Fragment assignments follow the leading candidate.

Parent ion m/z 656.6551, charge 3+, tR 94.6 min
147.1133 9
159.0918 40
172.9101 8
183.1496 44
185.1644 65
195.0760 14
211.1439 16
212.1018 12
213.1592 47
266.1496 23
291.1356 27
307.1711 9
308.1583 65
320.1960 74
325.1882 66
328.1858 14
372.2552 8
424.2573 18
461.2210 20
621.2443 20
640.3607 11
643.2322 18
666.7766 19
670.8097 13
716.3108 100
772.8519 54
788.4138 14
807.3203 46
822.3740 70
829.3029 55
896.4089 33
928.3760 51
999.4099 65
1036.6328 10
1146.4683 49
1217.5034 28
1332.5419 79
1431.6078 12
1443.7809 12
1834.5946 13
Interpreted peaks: no ion series assigned
Shortlist: not identified
Measured neutral mass: 1966.943 Da

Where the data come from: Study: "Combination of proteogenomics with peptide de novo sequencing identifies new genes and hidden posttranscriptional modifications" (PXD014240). The biological material was derived from Sordaria macrospora. Peptides were produced with trypsin as the protease.